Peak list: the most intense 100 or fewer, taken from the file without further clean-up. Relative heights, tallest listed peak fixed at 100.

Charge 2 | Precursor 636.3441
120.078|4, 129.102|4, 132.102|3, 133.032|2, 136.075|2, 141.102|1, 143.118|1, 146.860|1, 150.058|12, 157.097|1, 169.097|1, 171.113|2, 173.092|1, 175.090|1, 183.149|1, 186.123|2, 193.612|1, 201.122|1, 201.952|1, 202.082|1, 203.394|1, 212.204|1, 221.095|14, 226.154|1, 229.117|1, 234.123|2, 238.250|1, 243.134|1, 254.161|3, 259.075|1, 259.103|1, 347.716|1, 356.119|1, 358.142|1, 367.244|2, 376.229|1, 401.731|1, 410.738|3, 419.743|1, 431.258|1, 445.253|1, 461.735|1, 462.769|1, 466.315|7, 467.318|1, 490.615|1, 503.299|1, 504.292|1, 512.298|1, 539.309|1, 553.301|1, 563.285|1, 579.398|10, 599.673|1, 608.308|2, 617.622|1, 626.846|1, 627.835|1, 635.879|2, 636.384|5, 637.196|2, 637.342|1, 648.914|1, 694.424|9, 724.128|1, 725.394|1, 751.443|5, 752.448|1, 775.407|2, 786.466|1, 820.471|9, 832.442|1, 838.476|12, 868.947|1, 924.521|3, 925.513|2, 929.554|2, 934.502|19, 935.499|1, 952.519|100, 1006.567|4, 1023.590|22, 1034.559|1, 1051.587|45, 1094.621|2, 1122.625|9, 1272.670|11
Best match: RPIVIDGSNVAM, 99%
Chemical formula: C54H94N16O17S | Calculated mass: 1270.6704 Da | Matched intensity: 77% | Bond coverage: 10 of 11
Annotation:
* 143.118 = internal-VA-CO
* 150.058 = y1
* 171.113 = internal-VA
* 201.122 = internal-ID-CO
* 202.082 = internal-SN
* 221.095 = y2
* 229.117 = internal-ID
* 254.161 = b2
* 259.103 = internal-GSN
* 347.716 = b6++
* 367.244 = b3
* 376.229 = b7++
* 410.738 = b8-H2O++
* 419.743 = b8++
* 466.315 = b4
* 467.318 = b4 isotope
* 553.301 = b11-NH3++
* 579.398 = b5
* 694.424 = b6
* 751.443 = b7
* 752.448 = b7 isotope
* 820.471 = b8-H2O
* 838.476 = b8
* 924.521 = a9
* 934.502 = b9-H2O
* 935.499 = b9-H2O isotope
* 952.519 = b9
* 1023.590 = a10
* 1034.559 = b10-NH3
* 1051.587 = b10
* 1122.625 = b11

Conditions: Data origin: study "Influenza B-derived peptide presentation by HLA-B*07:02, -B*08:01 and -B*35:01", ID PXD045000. Sample organism: Homo sapiens. Sample conditions: strain: C1R.B*07:02; material: B-lymphoblastoid cells; genotype: transfected with HLA-B*07:02; treatment: uninfected; extract: HLA class I peptides immunopurified with W6/32 antibody; fraction: pool 7. Protease treatment was omitted before the peptides were measured. Source instrument: Q Exactive.